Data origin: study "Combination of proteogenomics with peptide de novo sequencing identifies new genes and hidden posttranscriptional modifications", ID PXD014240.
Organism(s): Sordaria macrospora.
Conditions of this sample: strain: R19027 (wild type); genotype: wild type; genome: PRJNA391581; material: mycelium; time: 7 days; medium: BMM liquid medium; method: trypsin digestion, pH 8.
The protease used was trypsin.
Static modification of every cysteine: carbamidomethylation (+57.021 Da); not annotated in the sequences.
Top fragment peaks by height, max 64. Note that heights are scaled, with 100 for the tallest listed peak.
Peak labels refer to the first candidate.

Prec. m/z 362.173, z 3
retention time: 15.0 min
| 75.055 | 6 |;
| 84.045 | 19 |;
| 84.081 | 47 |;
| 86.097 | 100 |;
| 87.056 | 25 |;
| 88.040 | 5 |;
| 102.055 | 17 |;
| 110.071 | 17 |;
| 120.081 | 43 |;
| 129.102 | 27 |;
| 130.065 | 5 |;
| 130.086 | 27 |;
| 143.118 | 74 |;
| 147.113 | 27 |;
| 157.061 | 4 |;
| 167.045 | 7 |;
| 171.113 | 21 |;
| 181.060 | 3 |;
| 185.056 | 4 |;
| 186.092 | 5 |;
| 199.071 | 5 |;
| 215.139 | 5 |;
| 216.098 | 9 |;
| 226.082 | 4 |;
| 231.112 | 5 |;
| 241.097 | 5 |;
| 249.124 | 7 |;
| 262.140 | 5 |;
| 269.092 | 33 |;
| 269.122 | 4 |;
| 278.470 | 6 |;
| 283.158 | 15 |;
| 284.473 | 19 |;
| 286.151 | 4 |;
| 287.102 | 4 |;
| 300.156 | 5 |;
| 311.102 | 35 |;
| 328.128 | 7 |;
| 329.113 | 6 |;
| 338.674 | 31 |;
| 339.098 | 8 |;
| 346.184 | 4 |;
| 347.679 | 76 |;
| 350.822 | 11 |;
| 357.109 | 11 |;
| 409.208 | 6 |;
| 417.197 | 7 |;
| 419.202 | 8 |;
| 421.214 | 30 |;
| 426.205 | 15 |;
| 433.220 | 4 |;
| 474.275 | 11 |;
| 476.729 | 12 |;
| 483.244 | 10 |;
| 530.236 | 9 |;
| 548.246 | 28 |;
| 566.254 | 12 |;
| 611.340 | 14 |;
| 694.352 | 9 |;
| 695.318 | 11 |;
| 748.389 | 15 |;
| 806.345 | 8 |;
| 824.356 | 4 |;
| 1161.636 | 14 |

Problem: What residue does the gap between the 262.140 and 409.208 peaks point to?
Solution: A difference of 147.068 is observed; it matches phenylalanine (F), residue mass 147.068.

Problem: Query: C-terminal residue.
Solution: Lysine (K)

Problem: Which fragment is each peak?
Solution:
m/z 84.045: imm(E-H2O)
m/z 84.081: imm(K-NH3)
m/z 87.056: a1
m/z 88.040: imm(D)
m/z 102.055: imm(E)
m/z 120.081: imm(F)
m/z 129.102: y1-H2O
m/z 130.086: y1-NH3
m/z 147.113: y1
m/z 216.098: a2
m/z 226.082: b2-H2O
m/z 262.140: y2
m/z 283.158: y4²⁺
m/z 338.674: y5-H2O²⁺
m/z 347.679: y5²⁺
m/z 409.208: y3
m/z 419.202: int RFD
m/z 421.214: y6²⁺
m/z 433.220: int FER
m/z 476.729: y7-H2O²⁺
m/z 548.246: int ERFD
m/z 694.352: y5
m/z 806.345: b6-NH3

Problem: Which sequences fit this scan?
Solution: NEFERFDK (0.99)

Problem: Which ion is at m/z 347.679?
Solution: m/z 347.679 is y5²⁺: the last 5 residues (ERFDK), charge 2+.

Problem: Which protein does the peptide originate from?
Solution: Phosphomannomutase (SMACR_00611, A0A8S8ZKK7), residues 155 to 162.

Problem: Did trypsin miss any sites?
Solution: The missed-cleavage count is 1, with no cut after R5.